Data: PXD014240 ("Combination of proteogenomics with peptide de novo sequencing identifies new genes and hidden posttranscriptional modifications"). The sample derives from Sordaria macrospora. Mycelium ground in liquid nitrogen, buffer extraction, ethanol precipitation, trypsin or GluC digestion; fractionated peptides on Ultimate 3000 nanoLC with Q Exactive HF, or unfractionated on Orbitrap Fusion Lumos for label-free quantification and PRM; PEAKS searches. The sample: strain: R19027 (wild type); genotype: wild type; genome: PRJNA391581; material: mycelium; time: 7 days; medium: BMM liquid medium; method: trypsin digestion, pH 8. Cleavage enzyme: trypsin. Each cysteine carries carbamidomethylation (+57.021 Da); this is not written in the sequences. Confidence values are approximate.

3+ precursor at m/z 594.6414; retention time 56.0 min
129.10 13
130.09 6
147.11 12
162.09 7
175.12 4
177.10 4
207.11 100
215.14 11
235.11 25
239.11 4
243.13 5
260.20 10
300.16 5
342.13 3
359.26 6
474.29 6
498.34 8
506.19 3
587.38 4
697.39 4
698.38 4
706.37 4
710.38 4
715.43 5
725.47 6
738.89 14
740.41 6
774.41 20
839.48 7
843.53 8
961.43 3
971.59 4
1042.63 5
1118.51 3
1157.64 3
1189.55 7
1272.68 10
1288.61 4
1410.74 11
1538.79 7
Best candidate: SFAGFDDAQKQIDVLK
Confidence: 0.99
Mods: none
Molecular formula: C80H124N20O26
Calculated mass: 1780.8996 Da
Mass error: +1.6 ppm
Share of listed intensity explained: 68%
Cleavages seen: 14 of 15
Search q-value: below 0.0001
Protein: Nuclear segregation protein (SMACR_01685, A0A8S9A1Y0)
Protein positions: 162-177
Order taken from the database: S1-F2
Annotation:
129.10  y1-H2O
130.09  y1-NH3
147.11  y1
207.11  a2
235.11  b2
260.20  y2
359.26  y3
474.29  y4
587.38  y5
710.38  y12^2
715.43  y6
738.89  y13^2
774.41  y14^2
843.53  y7
971.59  y8
1042.63  y9
1157.64  y10
1272.68  y11